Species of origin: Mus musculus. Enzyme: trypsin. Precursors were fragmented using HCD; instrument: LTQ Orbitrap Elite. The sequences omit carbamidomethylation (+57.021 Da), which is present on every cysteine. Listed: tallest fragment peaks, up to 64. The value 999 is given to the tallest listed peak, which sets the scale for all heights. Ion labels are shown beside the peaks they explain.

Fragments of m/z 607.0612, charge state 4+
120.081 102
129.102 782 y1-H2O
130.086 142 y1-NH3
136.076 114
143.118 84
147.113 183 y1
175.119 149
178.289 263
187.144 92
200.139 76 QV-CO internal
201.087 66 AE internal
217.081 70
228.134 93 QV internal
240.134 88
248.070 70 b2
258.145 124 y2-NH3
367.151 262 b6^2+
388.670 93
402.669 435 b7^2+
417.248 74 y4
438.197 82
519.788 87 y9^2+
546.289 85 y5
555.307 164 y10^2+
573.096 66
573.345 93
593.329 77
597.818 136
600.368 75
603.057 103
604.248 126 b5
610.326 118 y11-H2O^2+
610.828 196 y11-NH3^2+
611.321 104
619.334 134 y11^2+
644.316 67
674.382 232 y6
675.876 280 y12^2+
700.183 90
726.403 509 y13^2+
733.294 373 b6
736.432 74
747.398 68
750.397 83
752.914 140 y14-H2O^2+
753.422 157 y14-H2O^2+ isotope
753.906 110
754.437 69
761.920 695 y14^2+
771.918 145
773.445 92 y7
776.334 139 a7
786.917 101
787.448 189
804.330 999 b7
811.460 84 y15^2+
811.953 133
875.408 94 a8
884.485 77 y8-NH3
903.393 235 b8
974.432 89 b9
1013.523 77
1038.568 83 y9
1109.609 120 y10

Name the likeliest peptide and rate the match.
CSRAEEAVATLQAHQVKEAAQK
ID confidence: near certain
Other contenders: -

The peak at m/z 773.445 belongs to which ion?
At m/z 773.445: y7, corresponding to the last 7 residues (VKEAAQK), charge 1+.

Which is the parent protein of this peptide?
Polyadenylate-binding protein (Pabpc2, Q62029), residues 596 to 617 (shared; other genes: 1).

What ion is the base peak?
Ion b7 is the peak at m/z 804.330: the first 7 residues (CSRAEEA), charge 1+.